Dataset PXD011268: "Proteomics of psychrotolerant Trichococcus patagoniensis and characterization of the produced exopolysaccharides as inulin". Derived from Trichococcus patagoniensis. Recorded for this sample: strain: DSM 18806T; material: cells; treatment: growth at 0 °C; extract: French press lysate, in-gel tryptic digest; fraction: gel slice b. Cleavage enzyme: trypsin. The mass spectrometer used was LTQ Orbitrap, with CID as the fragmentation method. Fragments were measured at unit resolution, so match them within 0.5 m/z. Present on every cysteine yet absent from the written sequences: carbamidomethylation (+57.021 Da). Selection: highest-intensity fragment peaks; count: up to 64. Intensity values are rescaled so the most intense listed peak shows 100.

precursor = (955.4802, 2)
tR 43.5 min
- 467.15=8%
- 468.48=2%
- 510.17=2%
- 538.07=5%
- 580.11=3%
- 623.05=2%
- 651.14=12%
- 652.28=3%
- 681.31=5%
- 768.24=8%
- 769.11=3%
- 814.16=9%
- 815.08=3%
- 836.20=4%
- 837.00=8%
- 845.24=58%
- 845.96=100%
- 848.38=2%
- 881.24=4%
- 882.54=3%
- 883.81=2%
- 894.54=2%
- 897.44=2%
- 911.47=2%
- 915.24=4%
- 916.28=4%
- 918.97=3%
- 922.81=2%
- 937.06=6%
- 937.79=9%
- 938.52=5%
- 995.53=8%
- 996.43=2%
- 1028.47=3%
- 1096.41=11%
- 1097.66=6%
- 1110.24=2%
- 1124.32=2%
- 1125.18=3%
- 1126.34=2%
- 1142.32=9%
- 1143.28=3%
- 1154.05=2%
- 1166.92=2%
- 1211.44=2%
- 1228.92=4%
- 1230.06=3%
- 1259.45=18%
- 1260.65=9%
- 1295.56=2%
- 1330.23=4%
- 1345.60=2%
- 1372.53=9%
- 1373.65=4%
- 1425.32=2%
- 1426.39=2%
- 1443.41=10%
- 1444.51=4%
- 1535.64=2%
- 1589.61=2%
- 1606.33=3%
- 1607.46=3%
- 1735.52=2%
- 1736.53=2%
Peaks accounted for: [(467.15, "y3"), (538.07, "b5"), (580.11, "y4"), (623.05, "a6"), (651.14, "b6"), (652.28, "b6+i"), (681.31, "y5"), (768.24, "y6"), (769.11, "y6+i"), (814.16, "b7"), (815.08, "b7+i"), (845.24, "y14^2"), (881.24, "y7"), (915.24, "b8"), (1096.41, "y9"), (1124.32, "b10-18"), (1142.32, "b10"), (1143.28, "b10+i"), (1211.44, "b11-18"), (1259.45, "y10"), (1260.65, "y10+i"), (1372.53, "y11"), (1373.65, "y11+i"), (1443.41, "b13"), (1444.51, "b13+i"), (1535.64, "y12"), (1589.61, "b14-17")]
Leading candidate: GYPGYLYTNLSTLYER (prob. 0.99)
Molecular formula: C89H128N20O27; Share of listed intensity explained: 50%; Species: Trichococcus patagoniensis; Observed mass: 1908.946 Da